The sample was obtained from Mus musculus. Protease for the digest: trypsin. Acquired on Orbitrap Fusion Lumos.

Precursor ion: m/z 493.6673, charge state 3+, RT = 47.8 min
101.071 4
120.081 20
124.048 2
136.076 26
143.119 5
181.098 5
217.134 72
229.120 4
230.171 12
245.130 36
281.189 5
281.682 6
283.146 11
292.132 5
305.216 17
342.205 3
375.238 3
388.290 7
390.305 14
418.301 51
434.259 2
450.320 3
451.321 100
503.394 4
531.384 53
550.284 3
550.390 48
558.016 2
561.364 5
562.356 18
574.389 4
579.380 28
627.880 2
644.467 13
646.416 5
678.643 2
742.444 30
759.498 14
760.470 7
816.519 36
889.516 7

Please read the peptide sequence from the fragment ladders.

A precursor at m/z 493.6673 with charge 3+ means a neutral mass of 1477.980 Da.

b fragments, read from the N-terminus, starting with one proton (1.007):
b1 418.301: +417.294 = L/I with the terminal +304.21
b2 531.384: +113.083 = L/I
b3 644.467: +113.083 = L/I
b4 759.498: +115.031 = D
b5 816.519: +57.021 = G
From the last b ion to the whole peptide (MH+, less water): 644.46 = an unassigned stretch

So far the sequence reads [+304.2071]-LLLDG(644.46 Da), with masses in place of the unread parts. Each L may be isoleucine.

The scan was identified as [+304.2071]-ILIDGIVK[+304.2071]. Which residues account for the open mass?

644.46: IVK[+304.2071], 644.455 by calculation
Calculated mass 1477.973 Da; observed 1477.980 Da.

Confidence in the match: very high, 99%
Peak labels:
mz,ion
451.321,y1
550.390,y2
418.301,b1
531.384,b2
644.467,b3
759.498,b4
816.519,b5
390.305,a1
503.394,a2
229.120,int ID
342.205,int LID
305.216,intact tag